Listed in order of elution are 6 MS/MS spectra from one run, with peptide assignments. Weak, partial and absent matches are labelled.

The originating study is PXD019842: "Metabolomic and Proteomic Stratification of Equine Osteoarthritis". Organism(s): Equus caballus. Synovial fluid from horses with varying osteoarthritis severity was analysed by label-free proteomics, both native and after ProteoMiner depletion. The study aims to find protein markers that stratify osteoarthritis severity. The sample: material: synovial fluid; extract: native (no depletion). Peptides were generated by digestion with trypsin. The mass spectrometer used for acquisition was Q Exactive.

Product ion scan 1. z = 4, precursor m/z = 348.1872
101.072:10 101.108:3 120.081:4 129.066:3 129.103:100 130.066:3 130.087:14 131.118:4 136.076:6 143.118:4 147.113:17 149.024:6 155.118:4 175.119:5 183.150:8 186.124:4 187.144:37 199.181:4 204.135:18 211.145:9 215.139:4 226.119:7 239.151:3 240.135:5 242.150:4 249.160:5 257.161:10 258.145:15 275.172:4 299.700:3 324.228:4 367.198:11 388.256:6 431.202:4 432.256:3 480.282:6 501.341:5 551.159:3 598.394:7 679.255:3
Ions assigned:
| m/z | ion |
|---|---|
| 101.072 | a1 |
| 101.108 | imm(K) |
| 129.103 | y1-H2O |
| 130.087 | y1-NH3 |
| 147.113 | y1 |
| 257.161 | y2-H2O |
| 258.145 | y2-NH3 |
| 275.172 | y2 |
| 388.256 | y3 |
| 501.341 | y4 |
Sequence: QRESTATDILQK 0.80 or something else 0.20

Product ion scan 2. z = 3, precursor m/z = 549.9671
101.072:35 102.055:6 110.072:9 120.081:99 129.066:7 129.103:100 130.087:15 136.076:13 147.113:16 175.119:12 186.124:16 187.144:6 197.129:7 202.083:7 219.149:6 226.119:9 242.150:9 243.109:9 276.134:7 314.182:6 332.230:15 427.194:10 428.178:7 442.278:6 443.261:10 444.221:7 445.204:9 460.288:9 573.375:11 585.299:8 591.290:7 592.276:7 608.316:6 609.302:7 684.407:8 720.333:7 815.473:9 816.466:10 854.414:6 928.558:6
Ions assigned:
| m/z | ion |
|---|---|
| 101.072 | imm(Q) |
| 120.081 | imm(F) |
| 129.103 | y1-H2O |
| 130.087 | y1-NH3 |
| 147.113 | y1 |
| 186.124 | internal GK |
| 202.083 | internal NS |
| 226.119 | b2-NH3 |
| 242.150 | internal QL |
| 243.109 | internal NQ |
| 276.134 | internal FQ |
| 314.182 | internal QGK |
| 332.230 | y3 |
| 427.194 | b4-H2O |
| 428.178 | b4-NH3 |
| 442.278 | y4-H2O |
| 443.261 | y4-NH3 |
| 445.204 | b4 |
| 460.288 | y4 |
| 573.375 | y5 |
| 592.276 | b5 |
| 684.407 | y6-NH3 |
| 720.333 | b6 |
| 815.473 | y7 |
| 928.558 | y8 |
Sequence: KNSN[+0.9840]FQLNQLQGKK 0.65 or KN[+0.9840]SNFQLNQLQGKK 0.25 or KNSNFQ[+0.9840]LNQLQGKK 0.05
Same sequence; the site is what is uncertain.

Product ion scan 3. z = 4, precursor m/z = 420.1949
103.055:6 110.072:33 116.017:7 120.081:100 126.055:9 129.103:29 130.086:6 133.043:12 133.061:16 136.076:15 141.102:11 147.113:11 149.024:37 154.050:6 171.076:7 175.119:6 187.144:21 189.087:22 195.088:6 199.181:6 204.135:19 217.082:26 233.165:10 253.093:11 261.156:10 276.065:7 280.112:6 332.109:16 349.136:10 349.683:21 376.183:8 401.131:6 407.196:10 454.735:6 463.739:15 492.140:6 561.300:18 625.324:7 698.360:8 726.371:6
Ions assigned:
| m/z | ion |
|---|---|
| 110.072 | imm(H) |
| 120.081 | imm(F) |
| 129.103 | y1-H2O |
| 130.086 | y1-NH3 |
| 133.043 | imm(C(cam)) |
| 147.113 | y1 |
| 189.087 | a2 |
| 195.088 | internal HG |
| 204.135 | y2 |
| 217.082 | b2 |
| 253.093 | internal DH |
| 276.065 | internal DC[+57.0215] |
| 332.109 | b3 |
| 349.683 | y6 2+ |
| 376.183 | y3 |
| 407.196 | y7 2+ |
| 454.735 | y8-H2O 2+ |
| 463.739 | y8 2+ |
| 492.140 | b4 |
| 561.300 | y5 |
| 698.360 | y6 |
Sequence: SEDC[+57.0215]FILDHGKD[+57.0215]GK 0.65 or SEDC[+57.0215]FILDHGK[+57.0215]DGK 0.05 or something else 0.30
Same sequence; the site is what is uncertain.

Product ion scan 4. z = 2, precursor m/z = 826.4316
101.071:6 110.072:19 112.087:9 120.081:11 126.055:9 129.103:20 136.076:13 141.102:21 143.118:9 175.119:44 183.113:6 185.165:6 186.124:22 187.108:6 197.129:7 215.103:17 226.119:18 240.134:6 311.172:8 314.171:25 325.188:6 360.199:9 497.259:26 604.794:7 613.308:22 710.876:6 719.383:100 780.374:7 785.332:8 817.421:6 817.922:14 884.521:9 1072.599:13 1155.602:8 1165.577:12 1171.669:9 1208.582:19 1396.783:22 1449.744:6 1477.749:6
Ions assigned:
| m/z | ion |
|---|---|
| 101.071 | imm(Q) |
| 110.072 | imm(H) |
| 112.087 | imm(R-NH3) |
| 175.119 | y1 |
| 187.108 | a2 |
| 197.129 | internal PV |
| 215.103 | b2 |
| 311.172 | internal PVN |
| 314.171 | b3 |
| 325.188 | internal NLP |
| 360.199 | y3 |
| 497.259 | y4 |
| 604.794 | y11-NH3 2+ |
| 613.308 | y11 2+ |
| 710.876 | y13-NH3 2+ |
| 719.383 | y13 2+ |
| 785.332 | y7-NH3 |
| 817.421 | prec-H2O 2+ |
| 817.922 | prec-NH3 2+ |
| 1155.602 | b11 |
| 1208.582 | y11-NH3 |
| 1449.744 | a14 |
| 1477.749 | b14 |
Sequence: VDVLPVNLPGEHGQR, carrying a sodium ion in place of a proton (+21.982 Da) at an undetermined site 0.40 or something else 0.60

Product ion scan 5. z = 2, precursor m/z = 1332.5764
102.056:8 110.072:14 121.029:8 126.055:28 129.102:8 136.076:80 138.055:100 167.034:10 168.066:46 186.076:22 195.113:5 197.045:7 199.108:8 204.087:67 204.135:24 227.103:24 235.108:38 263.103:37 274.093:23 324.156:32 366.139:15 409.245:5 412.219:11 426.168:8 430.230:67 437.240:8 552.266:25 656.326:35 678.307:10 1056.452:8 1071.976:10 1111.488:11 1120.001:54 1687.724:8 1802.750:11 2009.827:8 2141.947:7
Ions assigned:
| m/z | ion |
|---|---|
| 102.056 | imm(E) |
| 110.072 | imm(H) |
| 129.102 | y1-H2O |
| 136.076 | imm(Y) |
| 195.113 | internal PP |
| 199.108 | internal PE-CO |
| 204.135 | y2 |
| 227.103 | internal PE |
| 235.108 | a2 |
| 263.103 | b2 |
| 324.156 | internal PPE |
| 412.219 | y4-H2O |
| 426.168 | b3 |
| 430.230 | y4 |
| 437.240 | internal PPEI |
| 552.266 | internal PPEID |
| 656.326 | y6 |
| 1111.488 | y19-NH3 2+ |
| 1120.001 | y19 2+ |
| 1687.724 | y14 |
| 1802.750 | y15 |
| 2141.947 | y18 |
Sequence: DFYPPEIDVEWQSNEHPEPEGK + a sodium ion in place of a proton (+21.982 Da) (site open) 0.40 or something else 0.60

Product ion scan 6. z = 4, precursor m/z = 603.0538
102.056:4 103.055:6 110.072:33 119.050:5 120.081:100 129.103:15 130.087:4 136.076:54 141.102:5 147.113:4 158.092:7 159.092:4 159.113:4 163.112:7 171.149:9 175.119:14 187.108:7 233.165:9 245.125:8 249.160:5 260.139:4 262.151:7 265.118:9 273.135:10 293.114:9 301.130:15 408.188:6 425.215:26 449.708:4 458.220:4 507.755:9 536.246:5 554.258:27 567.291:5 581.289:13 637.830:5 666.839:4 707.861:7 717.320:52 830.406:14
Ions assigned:
| m/z | ion |
|---|---|
| 102.056 | imm(E) |
| 110.072 | imm(H) |
| 120.081 | imm(F) |
| 136.076 | imm(Y) |
| 158.092 | y1-NH3 |
| 175.119 | y1 |
| 245.125 | y2-NH3 |
| 262.151 | y2 |
| 265.118 | internal YE-CO |
| 273.135 | a2 |
| 293.114 | internal YE |
| 301.130 | b2 |
| 408.188 | y3-NH3 |
| 425.215 | y3 |
| 449.708 | b7-NH3 2+ |
| 458.220 | b7 2+ |
| 507.755 | b8 2+ |
| 536.246 | y4-H2O |
| 554.258 | y4 |
| 581.289 | b9 2+ |
| 637.830 | b10 2+ |
| 707.861 | b12-H2O 2+ |
| 717.320 | y5 |
| 830.406 | y6 |
Sequence: HYKDAK[+57.0215]DVFLGTFLYEYSR 0.20 or HYK[+57.0215]DAKDVFLGTFLYEYSR 0.20 or HYKDAKD[+57.0215]VFLGTFLYEYSR 0.10 or HYKD[+57.0215]AKDVFLGTFLYEYSR 0.10 or something else 0.40
Same sequence; the site is what is uncertain.